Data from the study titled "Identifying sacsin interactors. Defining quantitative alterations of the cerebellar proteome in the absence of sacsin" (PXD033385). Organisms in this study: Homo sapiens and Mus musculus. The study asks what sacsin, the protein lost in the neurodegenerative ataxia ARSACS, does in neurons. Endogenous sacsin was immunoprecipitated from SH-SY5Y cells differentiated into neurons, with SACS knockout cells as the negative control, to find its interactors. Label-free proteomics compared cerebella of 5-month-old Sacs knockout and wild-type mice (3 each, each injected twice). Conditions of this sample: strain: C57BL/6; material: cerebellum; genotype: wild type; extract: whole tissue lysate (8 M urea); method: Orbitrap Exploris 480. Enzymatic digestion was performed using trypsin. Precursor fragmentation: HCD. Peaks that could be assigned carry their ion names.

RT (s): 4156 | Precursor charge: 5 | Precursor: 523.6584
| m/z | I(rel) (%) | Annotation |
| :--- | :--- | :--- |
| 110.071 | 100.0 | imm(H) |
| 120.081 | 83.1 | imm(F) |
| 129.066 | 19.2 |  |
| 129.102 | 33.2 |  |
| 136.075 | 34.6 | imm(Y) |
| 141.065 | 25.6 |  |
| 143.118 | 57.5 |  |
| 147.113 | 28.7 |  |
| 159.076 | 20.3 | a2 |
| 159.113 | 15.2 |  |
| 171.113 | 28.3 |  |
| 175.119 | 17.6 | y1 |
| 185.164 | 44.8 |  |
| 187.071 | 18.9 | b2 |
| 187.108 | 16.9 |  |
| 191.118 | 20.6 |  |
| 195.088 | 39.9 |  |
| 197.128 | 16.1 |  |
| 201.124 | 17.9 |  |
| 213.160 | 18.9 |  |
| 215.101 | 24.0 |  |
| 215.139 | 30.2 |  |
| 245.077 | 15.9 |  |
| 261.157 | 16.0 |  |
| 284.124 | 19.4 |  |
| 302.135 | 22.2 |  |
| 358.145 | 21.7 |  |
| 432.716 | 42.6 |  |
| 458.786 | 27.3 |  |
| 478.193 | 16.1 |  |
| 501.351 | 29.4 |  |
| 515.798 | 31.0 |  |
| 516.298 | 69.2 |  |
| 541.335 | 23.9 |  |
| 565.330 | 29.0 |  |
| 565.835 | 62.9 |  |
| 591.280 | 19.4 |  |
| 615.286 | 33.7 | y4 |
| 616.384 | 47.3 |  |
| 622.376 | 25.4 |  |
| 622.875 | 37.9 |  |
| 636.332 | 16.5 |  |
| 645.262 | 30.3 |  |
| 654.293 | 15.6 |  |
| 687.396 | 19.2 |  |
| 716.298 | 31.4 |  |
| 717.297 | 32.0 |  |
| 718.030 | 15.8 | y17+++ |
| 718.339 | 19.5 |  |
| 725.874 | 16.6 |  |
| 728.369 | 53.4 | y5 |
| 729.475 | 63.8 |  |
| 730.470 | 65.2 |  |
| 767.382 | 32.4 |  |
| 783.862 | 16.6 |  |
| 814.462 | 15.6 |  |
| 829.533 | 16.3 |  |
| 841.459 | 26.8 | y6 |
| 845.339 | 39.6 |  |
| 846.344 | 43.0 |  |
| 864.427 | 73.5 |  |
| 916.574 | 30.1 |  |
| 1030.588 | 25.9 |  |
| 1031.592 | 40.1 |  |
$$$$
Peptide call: ADEFFFDRHPGVFAHILNYYR [0.90]
Modifications: none
Theoretical neutral mass: 2613.2553 Da
Matched intensity: 20%
Bonds covered: 6 of 20
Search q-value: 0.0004
Observed mass: 2613.256 Da
Probable second peptide in the scan: GHYTEGAELVDSVLDVVRK/4 at m/z 522.52, with y1 147.113; b2 195.088; y4 501.351; b6 645.262; b7 716.298; b8 845.339; y9 1030.588